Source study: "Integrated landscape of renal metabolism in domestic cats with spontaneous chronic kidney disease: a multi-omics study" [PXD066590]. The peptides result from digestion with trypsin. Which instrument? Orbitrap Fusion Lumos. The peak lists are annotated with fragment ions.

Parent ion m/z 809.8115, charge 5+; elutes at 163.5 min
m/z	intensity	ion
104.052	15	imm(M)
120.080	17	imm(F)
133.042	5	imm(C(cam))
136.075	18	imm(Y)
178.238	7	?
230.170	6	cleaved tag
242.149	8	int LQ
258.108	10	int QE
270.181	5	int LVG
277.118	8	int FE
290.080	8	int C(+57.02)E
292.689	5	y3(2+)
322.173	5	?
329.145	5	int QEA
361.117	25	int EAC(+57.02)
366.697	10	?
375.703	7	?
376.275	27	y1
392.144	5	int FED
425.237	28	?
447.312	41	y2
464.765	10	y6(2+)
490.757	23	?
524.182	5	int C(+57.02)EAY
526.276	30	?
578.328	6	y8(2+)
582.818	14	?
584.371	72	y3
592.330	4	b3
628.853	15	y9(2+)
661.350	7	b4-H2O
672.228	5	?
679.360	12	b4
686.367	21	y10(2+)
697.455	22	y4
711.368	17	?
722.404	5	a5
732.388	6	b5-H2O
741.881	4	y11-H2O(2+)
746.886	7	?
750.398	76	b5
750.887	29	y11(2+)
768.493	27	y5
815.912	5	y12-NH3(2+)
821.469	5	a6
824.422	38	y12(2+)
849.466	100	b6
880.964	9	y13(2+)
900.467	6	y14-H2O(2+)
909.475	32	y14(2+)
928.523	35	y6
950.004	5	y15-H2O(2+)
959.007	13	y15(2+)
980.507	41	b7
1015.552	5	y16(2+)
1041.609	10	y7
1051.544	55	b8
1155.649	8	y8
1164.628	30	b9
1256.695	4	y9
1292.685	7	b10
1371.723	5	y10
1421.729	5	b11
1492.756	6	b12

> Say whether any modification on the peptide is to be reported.
Reportable modification: yes; a TMT 6/10/11-plex tag on the N-terminus, carbamidomethylation on C13, carbamidomethylation on C27 and a TMT 6/10/11-plex tag on K32.

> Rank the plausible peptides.
(+229.16)-FQSSAVMALQEAC(+57.02)EAYLVGLFEDTNLC(+57.02)AIHAK(+229.16)
Est. probability: 99%

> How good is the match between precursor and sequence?
The m/z calculates to 809.8113, so the error is +0.3 ppm.

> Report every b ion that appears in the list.
b3, b4, b5, b6, b7, b8, b9, b10, b11 and b12.